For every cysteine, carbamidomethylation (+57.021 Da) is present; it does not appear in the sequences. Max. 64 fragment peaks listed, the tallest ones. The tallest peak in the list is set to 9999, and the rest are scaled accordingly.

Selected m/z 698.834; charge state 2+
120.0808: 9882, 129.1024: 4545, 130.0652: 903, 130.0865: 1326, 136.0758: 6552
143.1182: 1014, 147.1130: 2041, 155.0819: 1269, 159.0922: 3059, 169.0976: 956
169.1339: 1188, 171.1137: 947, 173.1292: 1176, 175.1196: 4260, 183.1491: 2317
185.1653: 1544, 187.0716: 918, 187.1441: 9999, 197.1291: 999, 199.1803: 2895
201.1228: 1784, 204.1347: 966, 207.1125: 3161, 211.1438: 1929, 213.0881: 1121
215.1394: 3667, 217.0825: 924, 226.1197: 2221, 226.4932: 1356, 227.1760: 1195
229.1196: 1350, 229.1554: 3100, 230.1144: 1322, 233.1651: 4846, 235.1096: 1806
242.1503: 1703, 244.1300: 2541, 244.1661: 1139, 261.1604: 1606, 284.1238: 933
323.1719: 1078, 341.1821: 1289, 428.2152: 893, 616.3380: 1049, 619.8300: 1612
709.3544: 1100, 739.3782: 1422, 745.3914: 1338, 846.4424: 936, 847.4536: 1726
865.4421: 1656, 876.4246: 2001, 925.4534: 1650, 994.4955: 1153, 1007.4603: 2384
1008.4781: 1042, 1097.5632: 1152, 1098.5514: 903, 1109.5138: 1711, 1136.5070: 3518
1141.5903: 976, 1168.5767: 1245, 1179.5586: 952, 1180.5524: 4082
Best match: FIEMMEQLAER - 0.99
Matched intensity: 23%; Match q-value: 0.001; Observed mass: 1395.653 Da; Order not shown by the fragments: F1-I2, Q7-E10
Peak assignments: y1 (175.1196), y5 (616.3380), y6 (745.3914), y7 (876.4246), y8 (1007.4603), y9 (1136.5070), b2 (261.1604), a2 (233.1651), immonium F (120.0808)

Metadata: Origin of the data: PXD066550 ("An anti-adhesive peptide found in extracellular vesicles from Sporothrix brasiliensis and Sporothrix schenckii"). The specimen is from Sporothrix sp. EVs lyophilized, bead-lysed in 8 M urea, reduced (DTT), alkylated (iodoacetamide), trypsin-digested, stage-tip desalted; nanoLC C18 90-min gradient on Orbitrap Exploris 480, DDA with HCD. The proteins were cleaved with trypsin. MS/MS on Orbitrap Exploris 480, fragmentation by HCD.